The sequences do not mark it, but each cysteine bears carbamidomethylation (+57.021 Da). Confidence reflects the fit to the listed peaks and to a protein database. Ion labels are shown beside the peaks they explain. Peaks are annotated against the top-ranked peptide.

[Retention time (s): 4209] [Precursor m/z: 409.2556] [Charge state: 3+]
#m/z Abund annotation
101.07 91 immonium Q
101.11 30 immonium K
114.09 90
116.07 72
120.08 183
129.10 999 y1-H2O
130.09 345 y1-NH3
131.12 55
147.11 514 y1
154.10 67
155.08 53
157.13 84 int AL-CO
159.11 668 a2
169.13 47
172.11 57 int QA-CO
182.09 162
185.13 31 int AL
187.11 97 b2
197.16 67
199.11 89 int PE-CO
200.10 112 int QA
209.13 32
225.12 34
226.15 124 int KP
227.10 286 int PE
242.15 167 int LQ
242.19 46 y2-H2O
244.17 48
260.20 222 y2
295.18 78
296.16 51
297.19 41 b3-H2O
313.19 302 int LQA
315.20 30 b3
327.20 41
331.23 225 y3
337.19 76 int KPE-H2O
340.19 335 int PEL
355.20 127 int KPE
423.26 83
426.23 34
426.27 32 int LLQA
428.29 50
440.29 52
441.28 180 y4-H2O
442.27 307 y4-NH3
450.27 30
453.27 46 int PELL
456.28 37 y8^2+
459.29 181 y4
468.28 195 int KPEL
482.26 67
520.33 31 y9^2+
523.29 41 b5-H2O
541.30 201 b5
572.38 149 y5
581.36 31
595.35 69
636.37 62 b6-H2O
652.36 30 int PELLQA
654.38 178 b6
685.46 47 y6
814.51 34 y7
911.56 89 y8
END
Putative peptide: SVKPELLQALK (99%)
Elemental formula: C56H100N14O16
Mass error: +0.6 ppm
Intensity explained: 82%
Backbone bonds with an ion: 9 of 10
Measured neutral mass: 1224.745 Da

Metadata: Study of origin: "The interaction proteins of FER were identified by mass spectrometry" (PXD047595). Sample from Arabidopsis thaliana. Conditions of this sample: genotype: FER-GFP transgenic; treatment: FER-GFP pull-down. enzyme=trypsin. Instrument: Q Exactive Plus, HCD.